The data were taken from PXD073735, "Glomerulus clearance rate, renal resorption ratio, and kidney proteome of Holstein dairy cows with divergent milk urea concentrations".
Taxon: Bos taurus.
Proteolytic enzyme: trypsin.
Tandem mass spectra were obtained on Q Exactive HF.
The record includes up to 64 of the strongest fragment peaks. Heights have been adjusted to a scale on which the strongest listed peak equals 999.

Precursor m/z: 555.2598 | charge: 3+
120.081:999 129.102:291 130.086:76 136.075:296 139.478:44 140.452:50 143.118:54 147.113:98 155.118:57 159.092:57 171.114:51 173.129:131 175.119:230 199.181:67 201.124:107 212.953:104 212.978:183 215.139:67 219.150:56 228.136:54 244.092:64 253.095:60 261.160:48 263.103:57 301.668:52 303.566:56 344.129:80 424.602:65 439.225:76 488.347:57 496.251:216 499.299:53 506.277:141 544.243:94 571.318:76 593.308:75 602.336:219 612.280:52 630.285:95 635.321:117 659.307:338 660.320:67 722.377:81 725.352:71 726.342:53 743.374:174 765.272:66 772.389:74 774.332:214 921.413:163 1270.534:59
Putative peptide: KAPMDSLFDYGTYR (good, 90%)
Mods: none | Molecular formula: C75H110N18O23S | Calculated mass: 1662.7712 Da | Matched intensity: 55% | Source protein: Transient receptor potential cation channel subfamily V member 4 (TRPV4, A0A8F4X677) | Position in protein: 101-114
Peak identities: 120.081 (immonium F), 136.075 (immonium Y), 173.129 (int(SL-CO)), 175.119 (y1), 201.124 (int(SL)), 261.160 (int(LF)), 263.103 (int(FD)), 439.225 (y3), 496.251 (y4), 544.243 (int(PMDSL)), 612.280 (b6-H2O), 630.285 (b6), 659.307 (y5), 725.352 (b7-H2O), 726.342 (b7-NH3), 743.374 (b7), 774.332 (y6), 921.413 (y7)